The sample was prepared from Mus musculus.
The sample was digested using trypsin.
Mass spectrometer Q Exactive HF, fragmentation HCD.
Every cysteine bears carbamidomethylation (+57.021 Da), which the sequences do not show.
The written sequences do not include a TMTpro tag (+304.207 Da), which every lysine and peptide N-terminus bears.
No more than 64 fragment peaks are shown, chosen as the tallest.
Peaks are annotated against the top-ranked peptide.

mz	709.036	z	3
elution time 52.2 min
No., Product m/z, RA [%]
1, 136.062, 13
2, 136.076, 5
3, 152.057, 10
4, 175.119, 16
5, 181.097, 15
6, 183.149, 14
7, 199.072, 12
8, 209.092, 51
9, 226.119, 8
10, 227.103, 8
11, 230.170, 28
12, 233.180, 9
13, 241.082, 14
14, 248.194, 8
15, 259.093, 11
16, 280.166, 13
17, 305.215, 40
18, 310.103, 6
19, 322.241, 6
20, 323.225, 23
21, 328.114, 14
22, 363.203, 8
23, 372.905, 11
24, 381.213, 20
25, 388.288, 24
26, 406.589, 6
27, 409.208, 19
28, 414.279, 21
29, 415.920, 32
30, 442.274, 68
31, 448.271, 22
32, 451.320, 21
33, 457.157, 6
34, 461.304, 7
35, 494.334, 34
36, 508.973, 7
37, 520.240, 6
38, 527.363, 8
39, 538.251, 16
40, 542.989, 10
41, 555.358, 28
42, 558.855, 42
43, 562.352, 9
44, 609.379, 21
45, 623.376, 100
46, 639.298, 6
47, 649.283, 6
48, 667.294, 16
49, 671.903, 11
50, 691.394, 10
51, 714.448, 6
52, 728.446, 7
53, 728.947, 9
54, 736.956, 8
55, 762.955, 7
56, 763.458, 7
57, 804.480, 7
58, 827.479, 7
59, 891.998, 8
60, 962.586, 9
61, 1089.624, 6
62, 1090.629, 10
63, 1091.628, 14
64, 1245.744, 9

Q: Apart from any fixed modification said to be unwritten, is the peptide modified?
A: Yes, specifically phosphorylation on S8.

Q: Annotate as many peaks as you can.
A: y2-H2O (227.103) | tag ion (305.215) | a1 (414.279) | b1 (442.274) | b3^2+ (494.334) | a2 (527.363) | b2 (555.358) | b4^2+ (558.855) | b5^2+ (623.376) | b6^2+ (671.903) | internal KEE (691.394) | b7^2+ (728.446) | b7^2+ M+1 (728.947) | b8-H3PO4^2+ (762.955) | b8-H3PO4^2+ M+1 (763.458) | internal IKEE (804.480) | b9-H3PO4^2+ (827.479) | b10-H3PO4^2+ (891.998) | b5 (1245.744)

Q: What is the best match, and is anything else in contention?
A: HIKEEPLS(ph)EEEP
Reliability: strong, 90%
Runners-up: none in contention

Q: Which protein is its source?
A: Nucleolar protein 58 (Nop58, Q6DFW4), residues 502 to 513.